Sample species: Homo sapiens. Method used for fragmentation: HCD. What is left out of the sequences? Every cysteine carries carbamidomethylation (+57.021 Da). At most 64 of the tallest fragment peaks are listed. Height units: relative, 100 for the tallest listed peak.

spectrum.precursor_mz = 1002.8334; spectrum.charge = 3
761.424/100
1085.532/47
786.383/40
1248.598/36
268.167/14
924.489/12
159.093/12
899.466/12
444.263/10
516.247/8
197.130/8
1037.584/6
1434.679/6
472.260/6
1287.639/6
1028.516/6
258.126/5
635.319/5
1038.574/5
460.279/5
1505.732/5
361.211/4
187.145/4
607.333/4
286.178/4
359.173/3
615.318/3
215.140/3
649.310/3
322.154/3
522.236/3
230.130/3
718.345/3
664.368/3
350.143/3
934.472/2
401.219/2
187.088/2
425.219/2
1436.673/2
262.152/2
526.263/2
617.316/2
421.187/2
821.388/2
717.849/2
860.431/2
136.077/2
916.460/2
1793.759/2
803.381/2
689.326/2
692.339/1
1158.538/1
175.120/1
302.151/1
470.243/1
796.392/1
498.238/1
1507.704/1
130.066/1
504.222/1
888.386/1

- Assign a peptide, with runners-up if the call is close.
  REDITYQQPRLTAWYGELPYTYSR
P(correct): 99%

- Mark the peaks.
  136.08 [Imm-Y], 159.09 [Imm-W], 175.12 [y(1)], 187.15 [internal IT-CO], 197.13 [internal IT-H2O], 215.14 [internal IT], 230.13 [internal AW-CO], 258.13 [internal AW], 262.15 [y(2)], 268.17 [internal LTA-H2O], 286.18 [internal LTA], 359.17 [internal TAW], 421.19 [internal AWY], 425.22 [y(3)], 472.26 [internal LTAW], 522.24 [internal TAWY], 526.26 [y(4)], 615.32 [b(5)], 635.32 [b(10)-H2O^2], 689.33 [y(5)], 717.85 [y(11)^2], 718.35 [y(11)^2 13C], 786.38 [y(6)], 860.43 [y(14)^2], 899.47 [y(7)], 1028.52 [y(8)], 1085.53 [y(9)], 1248.60 [y(10)], 1287.64 [b(10)], 1434.68 [y(11)], 1505.73 [y(12)]

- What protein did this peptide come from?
  Alpha-ketoglutarate-dependent dioxygenase alkB homolog 3 (ALKBH3, Q96Q83), residues 122 to 145.